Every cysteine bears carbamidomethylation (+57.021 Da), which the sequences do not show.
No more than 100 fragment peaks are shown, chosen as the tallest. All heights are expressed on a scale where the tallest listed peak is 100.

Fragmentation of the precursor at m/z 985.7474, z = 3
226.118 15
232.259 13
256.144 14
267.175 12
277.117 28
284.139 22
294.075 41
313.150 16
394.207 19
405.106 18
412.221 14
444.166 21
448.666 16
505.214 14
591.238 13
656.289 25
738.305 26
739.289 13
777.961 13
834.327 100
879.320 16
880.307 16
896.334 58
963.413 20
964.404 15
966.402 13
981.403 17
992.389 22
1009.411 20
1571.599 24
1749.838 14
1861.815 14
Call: NCCFSNLIFEVPWCFFPQSVEDC [0.90]
Modifications: only the fixed ones
Molecular formula: C132H183N31O39S4
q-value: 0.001
Measured neutral mass: 2954.220 Da
Peptide ends: one end was not made by the enzyme
Peak labels: y7 834.327, b7 896.334, y2 294.075, FE internal 277.117, PWCFF internal 738.305, PQSVED internal 656.289, y12 1571.599, PW internal 284.139, b8-NH3 992.389, PWC internal 444.166, b8 1009.411, y3-H2O 405.106, y8 981.403, b7-NH3 879.320, PQS internal 313.150, PQ internal 226.118, PQSV internal 412.221, PW-CO internal 256.144, PWCF internal 591.238

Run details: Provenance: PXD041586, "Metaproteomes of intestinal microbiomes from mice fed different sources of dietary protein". Recorded for this sample: strain: C57BL/6J; material: feces; treatment: 20% casein protein diet. Proteins were digested with trypsin. Recorded with HCD fragmentation (instrument: Q Exactive HF).